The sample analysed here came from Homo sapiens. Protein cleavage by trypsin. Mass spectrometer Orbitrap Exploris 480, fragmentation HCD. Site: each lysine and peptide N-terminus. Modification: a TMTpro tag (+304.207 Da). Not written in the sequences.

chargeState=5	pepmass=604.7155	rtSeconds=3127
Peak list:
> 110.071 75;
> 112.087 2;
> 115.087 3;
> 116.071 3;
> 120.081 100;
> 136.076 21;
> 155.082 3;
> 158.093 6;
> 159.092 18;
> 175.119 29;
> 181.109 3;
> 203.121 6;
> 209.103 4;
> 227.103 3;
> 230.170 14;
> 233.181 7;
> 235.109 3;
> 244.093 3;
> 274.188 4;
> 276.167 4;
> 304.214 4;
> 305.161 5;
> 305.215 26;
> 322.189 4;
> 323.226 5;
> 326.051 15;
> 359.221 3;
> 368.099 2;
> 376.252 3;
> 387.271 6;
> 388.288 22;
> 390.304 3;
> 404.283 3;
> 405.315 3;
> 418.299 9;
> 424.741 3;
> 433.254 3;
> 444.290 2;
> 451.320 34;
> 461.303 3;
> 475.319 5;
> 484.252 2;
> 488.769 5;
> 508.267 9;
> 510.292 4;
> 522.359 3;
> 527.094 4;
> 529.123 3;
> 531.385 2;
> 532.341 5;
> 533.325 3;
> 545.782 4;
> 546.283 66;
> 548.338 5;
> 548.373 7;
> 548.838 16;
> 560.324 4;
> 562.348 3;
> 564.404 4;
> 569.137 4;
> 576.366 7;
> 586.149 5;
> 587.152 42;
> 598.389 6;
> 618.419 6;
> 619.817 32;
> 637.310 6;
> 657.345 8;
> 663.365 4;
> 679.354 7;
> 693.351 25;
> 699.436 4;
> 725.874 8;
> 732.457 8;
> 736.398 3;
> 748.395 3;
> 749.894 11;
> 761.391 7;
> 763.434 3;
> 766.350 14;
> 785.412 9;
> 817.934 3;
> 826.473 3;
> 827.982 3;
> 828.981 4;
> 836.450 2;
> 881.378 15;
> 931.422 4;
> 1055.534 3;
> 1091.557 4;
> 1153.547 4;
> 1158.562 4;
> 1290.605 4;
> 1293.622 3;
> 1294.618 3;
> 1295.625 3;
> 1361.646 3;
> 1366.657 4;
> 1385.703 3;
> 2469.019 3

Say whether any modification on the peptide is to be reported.
No modification to report.

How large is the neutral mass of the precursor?
3018.541 Da, the result of (m/z minus 1.00728) times 5.

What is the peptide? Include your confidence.
RQQMQDFFLAHKDEEWFR
How sure: 0.99
Alternative assignments: none in contention

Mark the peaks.
110.071	imm(H)
112.087	imm(R-NH3)
120.081	imm(F)
158.093	y1-NH3
159.092	imm(W)
175.119	y1
181.109	int AH-CO
209.103	int AH
244.093	int QD
305.161	y2-NH3
305.215	tag ion
322.189	y2
359.221	b3^2
424.741	b4^2
484.252	y8^3
488.769	b5^2
508.267	y3
546.283	b6^2
548.338	int KD
619.817	b7^2
637.310	y4
657.345	y7^2
693.351	b8^2
725.874	y8^2
749.894	b9^2
761.391	y9^2
766.350	y5
785.412	b10^2
817.934	y10^2
881.378	y6
1091.557	b6
1385.703	b8

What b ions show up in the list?
b3, b4, b5, b6, b7, b8, b9 and b10.

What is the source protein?
Serrate RNA effector molecule homolog (SRRT, Q9BXP5), residues 181 to 198.

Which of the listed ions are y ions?
y1, y2, y3, y4, y5, y6, y7, y8, y9 and y10.

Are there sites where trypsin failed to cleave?
The chain stayed uncut after R1 and K12, which makes 2.